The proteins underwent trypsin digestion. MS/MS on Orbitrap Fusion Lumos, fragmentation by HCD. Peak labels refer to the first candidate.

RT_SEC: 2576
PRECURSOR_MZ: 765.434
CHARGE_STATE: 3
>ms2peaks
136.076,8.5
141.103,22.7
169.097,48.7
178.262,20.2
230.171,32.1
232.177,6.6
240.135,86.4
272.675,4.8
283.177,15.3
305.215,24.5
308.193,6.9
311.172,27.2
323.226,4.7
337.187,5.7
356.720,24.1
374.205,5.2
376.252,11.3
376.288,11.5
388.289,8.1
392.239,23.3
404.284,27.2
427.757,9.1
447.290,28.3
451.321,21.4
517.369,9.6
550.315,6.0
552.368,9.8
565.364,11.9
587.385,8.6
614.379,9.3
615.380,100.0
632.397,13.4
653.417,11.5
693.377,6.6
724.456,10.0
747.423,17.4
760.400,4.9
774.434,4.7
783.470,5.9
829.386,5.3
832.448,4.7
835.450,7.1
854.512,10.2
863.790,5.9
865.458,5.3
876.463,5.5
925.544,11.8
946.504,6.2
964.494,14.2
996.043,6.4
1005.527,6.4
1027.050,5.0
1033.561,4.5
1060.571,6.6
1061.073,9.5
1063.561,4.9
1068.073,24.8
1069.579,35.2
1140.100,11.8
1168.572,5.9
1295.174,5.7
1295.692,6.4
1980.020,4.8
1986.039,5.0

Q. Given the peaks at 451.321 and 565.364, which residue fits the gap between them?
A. The gap amounts to 114.043; the matching residue is asparagine (N) at residue mass 114.043.

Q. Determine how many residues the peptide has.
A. Its length is 11 residues.

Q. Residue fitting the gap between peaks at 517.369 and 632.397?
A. A difference of 115.028 is observed; it matches aspartate (D), residue mass 115.027.

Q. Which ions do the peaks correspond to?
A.
y1	451.32
y2	565.36
y7(2+)	774.43
b1	404.28
b2	517.37
b3	632.40
b4	747.42
b5	876.46
b7	1168.57
b9(2+)	865.46
b3-18	614.38
a1	376.29
Y immonium	136.08
cleaved tag	305.22

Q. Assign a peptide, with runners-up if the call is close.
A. [+304.2071]-VIDDEEYEK[+304.2071]NK[+304.2071], probability 90%
Probably co-isolated: [+304.2071]-DSVSAAEVGTGQYATTK[+304.2071], 3+, precursor 765.08. Ions: y2 552.37, y3 653.42, b4 693.38, y4 724.46, b6 835.45, b7 964.49, b8 1063.56